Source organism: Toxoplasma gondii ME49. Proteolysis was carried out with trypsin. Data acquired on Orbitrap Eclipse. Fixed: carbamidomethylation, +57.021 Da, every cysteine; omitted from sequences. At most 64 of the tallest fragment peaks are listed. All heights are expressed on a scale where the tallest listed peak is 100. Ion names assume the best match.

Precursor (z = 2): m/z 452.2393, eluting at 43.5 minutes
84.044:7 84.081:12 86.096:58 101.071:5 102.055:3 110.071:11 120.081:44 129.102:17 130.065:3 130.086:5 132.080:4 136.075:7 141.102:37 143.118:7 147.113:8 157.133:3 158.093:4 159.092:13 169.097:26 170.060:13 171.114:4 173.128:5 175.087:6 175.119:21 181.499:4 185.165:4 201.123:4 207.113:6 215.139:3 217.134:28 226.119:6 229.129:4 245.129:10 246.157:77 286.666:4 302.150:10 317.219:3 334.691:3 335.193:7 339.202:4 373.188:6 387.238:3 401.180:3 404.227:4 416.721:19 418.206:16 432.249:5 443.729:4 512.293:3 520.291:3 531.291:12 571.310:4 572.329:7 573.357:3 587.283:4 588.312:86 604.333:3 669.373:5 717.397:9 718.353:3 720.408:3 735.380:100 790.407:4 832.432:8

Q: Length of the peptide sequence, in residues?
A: Its length is 9 residues.

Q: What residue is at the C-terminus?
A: R = arginine.

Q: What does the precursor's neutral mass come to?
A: In daltons, 902.464, from (m/z − 1.00728) × 2.

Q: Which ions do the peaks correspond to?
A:
m/z 175.119: y1 +R
m/z 246.157: y2 +A
m/z 418.206: y4 +GD
m/z 531.291: y5 +L
m/z 588.312: y6 +G
m/z 735.380: y7 +F
m/z 832.432: y8 +P
m/z 416.721: y8(2+)
m/z 169.097: b2 +AP
m/z 373.188: b4 +FG
m/z 158.093: y1-17
m/z 229.129: y2-17
m/z 401.180: y4-17
m/z 718.353: y7-17
m/z 141.102: a2
m/z 443.729: precursor-17(2+)
m/z 143.118: internal-GL-28
m/z 171.114: internal-GL
m/z 217.134: internal-PF-28
m/z 245.129: internal-PF
m/z 302.150: internal-PFG
m/z 587.283: internal-PFGLGD
m/z 86.096: immonium L/I
m/z 120.081: immonium F

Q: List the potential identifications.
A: APFGLGDAR - confident

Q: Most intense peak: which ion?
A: m/z 735.380 represents y7, namely the last 7 residues (FGLGDAR), charge 1+.

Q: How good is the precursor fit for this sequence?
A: Calc. m/z 452.2378, error +3.4 ppm.